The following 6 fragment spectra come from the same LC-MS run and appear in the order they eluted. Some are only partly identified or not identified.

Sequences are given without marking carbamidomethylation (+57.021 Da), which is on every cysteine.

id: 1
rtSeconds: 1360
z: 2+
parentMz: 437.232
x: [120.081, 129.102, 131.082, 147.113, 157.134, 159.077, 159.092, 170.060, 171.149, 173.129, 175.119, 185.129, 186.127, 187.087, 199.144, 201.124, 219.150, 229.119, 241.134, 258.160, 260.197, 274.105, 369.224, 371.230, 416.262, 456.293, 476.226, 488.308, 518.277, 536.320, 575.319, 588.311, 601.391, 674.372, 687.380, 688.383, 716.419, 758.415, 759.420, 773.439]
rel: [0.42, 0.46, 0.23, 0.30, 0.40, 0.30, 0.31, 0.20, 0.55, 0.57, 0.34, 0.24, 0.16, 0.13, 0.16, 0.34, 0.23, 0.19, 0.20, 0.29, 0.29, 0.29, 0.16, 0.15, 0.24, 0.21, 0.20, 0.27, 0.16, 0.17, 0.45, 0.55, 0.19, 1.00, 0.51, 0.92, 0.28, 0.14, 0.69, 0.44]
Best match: WVGDLQR (prob. 99%)
Fragment annotation:
159.09: imm W
175.12: y1
258.16: a2
416.26: y3
588.31: y5
687.38: y6

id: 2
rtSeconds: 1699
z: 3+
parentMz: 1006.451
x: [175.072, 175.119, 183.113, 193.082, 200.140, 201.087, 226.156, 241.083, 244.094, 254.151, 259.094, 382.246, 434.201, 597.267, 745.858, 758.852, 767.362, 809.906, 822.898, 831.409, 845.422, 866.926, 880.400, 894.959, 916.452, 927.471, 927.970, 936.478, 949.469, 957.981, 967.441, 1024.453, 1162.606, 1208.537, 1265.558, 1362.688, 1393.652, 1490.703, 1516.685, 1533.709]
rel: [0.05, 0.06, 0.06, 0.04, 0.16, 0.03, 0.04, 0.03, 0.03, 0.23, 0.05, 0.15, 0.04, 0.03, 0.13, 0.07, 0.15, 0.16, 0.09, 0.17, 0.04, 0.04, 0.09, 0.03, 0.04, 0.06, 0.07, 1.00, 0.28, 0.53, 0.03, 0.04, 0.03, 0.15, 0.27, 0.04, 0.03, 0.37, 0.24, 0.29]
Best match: VSAGPGPEKPLEAEGEEATAQGSAEEESSSS (prob. 60%)
Fragment annotation:
175.07: y2-H2O
193.08: y2
916.45: b19-H2O(2+)
1162.61: b12
1362.69: b14

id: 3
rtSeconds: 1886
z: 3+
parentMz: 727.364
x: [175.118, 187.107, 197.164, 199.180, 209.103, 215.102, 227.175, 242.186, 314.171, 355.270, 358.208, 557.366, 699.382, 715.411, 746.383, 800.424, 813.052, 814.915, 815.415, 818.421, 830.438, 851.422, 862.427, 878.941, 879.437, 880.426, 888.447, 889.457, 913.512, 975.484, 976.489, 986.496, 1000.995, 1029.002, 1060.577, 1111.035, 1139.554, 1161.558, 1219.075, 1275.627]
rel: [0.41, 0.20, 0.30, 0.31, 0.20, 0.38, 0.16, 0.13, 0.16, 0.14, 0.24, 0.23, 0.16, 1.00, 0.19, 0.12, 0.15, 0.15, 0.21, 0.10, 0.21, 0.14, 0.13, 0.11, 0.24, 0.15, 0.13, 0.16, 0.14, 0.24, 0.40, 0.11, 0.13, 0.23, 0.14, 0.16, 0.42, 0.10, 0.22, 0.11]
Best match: AHGVETVDSSHFITPENIAR (prob. 90%)
Fragment annotation:
175.12: y1
209.10: b2
699.38: y6
800.42: y7
913.51: y8
986.50: y18(2+)
1060.58: y9

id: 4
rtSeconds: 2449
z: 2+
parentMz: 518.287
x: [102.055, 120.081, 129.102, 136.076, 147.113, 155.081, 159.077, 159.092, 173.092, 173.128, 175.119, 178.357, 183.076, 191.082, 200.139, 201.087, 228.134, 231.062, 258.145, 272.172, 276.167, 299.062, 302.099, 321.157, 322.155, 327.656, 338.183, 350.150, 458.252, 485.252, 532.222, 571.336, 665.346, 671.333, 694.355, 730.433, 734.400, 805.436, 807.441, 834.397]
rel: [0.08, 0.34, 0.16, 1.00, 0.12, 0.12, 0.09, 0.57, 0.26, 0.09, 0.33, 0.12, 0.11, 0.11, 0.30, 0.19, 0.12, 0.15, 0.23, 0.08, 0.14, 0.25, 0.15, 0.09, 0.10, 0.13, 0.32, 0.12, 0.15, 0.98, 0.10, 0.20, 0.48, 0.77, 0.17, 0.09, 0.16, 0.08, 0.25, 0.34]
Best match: TGFEEILVK (prob. 70%); SGIIPVMYR (prob. 10%)
Fragment annotation, assuming the first:
102.06: imm E
120.08: imm F
129.10: y1-H2O
147.11: y1
159.08: b2
730.43: y6

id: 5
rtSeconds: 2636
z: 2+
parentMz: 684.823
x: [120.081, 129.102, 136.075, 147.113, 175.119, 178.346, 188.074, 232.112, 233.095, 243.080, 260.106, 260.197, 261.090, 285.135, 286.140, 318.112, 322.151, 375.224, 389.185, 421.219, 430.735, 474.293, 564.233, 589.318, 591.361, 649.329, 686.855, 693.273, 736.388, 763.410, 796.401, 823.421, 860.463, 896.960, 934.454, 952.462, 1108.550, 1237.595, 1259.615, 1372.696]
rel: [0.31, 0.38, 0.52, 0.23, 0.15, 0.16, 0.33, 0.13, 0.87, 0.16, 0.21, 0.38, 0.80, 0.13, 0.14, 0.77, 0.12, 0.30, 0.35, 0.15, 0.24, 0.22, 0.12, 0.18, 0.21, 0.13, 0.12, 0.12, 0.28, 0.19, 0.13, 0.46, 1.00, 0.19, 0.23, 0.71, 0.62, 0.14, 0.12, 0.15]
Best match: MEGVESFDVDIK (prob. 99%)
Fragment annotation:
120.08: imm F
129.10: y1-H2O
147.11: y1
233.10: a2
243.08: b2-H2O
260.20: y2
261.09: b2
286.14: internal EGV
318.11: b3
375.22: y3
474.29: y4
589.32: y5
736.39: y6
823.42: y7
934.45: y8-H2O
952.46: y8
1108.55: y10
1237.60: y11
Likely interfering peptide: VCPSHVLDFHPGDAFVVR/3 at m/z 684.68, with y1 175.12, b2 260.11, y5 591.36, y7 763.41, y8 860.46, y11 1259.62, y12 1372.70

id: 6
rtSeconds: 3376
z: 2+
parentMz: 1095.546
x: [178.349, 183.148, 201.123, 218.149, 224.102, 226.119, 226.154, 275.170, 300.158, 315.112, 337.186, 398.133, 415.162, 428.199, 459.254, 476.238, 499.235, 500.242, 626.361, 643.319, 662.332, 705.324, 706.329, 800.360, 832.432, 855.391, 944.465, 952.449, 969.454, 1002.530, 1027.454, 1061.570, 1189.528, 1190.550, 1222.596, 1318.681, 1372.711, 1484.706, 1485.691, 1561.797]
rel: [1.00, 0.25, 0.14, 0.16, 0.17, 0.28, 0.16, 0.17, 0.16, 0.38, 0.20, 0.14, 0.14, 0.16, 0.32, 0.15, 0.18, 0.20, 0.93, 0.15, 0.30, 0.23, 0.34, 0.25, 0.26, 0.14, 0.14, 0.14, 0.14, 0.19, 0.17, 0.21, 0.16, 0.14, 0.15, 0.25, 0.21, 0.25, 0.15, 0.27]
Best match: DNGQIVMNPLFQSQETIAGK (prob. 60%); PAGIM(ox)IFNMGGRPGQGVCRR (prob. 10%)
Fragment annotation, assuming the first:
275.17: y3
398.13: b4-NH3
415.16: b4
944.47: y9-NH3
969.45: b9
1318.68: y12

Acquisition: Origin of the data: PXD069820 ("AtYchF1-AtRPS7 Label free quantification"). Organism of origin: Arabidopsis thaliana. Sample details: material: whole seedlings; time: 11 days old. The protease used was trypsin. Peptides were fragmented with HCD and the spectra were recorded on Orbitrap Fusion Lumos.